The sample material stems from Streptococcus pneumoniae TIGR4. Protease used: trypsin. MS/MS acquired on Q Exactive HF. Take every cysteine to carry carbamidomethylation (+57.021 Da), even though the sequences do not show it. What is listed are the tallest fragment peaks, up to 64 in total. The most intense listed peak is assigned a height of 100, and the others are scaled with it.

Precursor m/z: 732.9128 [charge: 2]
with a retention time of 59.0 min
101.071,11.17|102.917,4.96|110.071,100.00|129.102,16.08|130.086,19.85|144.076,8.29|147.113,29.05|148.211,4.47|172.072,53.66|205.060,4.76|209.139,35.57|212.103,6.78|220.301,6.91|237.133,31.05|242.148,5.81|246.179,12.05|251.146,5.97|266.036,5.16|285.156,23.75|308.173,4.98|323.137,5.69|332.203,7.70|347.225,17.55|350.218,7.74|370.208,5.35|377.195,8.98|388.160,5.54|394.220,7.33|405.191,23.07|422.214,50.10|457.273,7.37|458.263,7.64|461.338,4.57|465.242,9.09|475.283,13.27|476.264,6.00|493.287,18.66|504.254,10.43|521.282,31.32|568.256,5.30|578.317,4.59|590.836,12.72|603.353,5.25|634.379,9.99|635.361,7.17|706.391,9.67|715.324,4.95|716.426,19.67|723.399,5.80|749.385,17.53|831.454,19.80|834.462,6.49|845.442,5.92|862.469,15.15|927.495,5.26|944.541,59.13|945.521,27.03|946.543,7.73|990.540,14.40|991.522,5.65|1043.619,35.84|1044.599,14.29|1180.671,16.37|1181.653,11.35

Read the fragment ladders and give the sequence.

The precursor ion at m/z 732.9128 carries charge 2+, so its neutral mass is 1463.811 Da.

y series, reading in from the C-terminus, initial value water plus a proton (19.018):
y1 147.113: +128.095 = K
y2 246.179: +99.066 = V
y3 347.225: +101.046 = T
y4 475.283: +128.058 = Q
y5 603.353: +128.070 = Q
y6 716.426: +113.073 = L/I
y7 831.454: +115.028 = D
y8 944.541: +113.087 = L/I
y9 1043.619: +99.078 = V
y10 1180.671: +137.052 = H
Final y -> MH+: 284.15 = maybe F + H, or Q + R; order not shown

b ladder as read from the N-terminus, with a proton (1.007) as the base:
b2 172.072: +171.065 = maybe G + N; order not shown
b3 285.156: +113.084 = L/I
b4 422.214: +137.058 = H
b5 521.282: +99.068 = V
b6 634.379: +113.097 = L/I
b? 990.540: +356.161 = a gap, not read here

Putting the steps together: <171.065>LHVLDLQQTVK. This is not a full sequence. Each L may be isoleucine.

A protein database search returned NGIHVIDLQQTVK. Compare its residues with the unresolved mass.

The gap of 171.065 is NG, calculated 171.064.
Peptide mass: 1463.810 Da (calculated).

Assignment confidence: secure, 99%
Identified fragments:
110.071: imm H
944.541: y8
172.072: b2
422.214: b4
1043.619: y9
209.139: internal HV-CO
521.282: b5
237.133: internal HV
147.113: y1
285.156: b3
405.191: b4-NH3
130.086: y1-NH3
831.454: y7
716.426: y6
493.287: a5
347.225: y3
749.385: b7
1180.671: y10
129.102: y1-H2O
862.469: b8
990.540: b9
475.283: y4
590.836: y10++
246.179: y2
101.071: imm Q
504.254: b5-NH3
634.379: b6
465.242: internal HVID
144.076: a2
350.218: internal IHV
458.263: y4-NH3
457.273: y4-H2O
394.220: a4
845.442: b8-NH3
242.148: internal LQ
370.208: internal LQQ
603.353: y5
308.173: internal GIH